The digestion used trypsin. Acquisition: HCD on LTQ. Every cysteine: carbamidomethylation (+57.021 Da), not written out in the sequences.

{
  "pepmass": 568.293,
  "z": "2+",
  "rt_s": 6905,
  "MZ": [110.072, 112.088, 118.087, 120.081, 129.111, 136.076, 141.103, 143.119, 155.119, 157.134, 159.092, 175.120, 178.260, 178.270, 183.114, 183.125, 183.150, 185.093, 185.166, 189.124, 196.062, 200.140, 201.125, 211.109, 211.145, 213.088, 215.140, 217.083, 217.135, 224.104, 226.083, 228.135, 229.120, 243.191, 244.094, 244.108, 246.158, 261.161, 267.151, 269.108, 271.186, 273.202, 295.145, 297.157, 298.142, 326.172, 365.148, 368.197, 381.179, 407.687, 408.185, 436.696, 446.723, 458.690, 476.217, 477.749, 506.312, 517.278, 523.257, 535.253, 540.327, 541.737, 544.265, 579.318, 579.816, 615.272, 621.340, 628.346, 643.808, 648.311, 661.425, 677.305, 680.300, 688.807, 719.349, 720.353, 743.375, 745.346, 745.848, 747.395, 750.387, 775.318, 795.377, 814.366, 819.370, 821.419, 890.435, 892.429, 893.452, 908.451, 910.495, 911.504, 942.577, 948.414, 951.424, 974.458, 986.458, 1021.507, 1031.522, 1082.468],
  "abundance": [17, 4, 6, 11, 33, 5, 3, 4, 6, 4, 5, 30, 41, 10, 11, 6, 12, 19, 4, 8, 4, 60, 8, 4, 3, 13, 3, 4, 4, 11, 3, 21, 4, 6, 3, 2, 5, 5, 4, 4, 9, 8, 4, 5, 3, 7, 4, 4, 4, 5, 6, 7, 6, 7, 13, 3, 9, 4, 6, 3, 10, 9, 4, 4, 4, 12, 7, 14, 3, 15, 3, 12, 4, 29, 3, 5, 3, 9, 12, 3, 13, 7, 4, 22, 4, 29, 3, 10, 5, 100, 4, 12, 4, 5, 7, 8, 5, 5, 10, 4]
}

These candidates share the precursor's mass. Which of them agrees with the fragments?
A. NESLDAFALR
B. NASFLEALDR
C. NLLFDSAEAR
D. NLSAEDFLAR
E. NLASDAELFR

Candidate D: NLSAEDFLAR.

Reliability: secure, 99%
Annotated peaks: y8 at 908.451 | a2 at 200.140 | y1 at 175.120 | y7 at 821.419 | b2 at 228.135 | y6 at 750.387 | immonium F at 120.081 | y4 at 506.312 | y5 at 621.340 | y2 at 246.158 | b3-H2O at 297.157 | b4-H2O at 368.197 | immonium R-NH3 at 112.088 | b2-NH3 at 211.109 | b3-NH3 at 298.142 | b8 at 890.435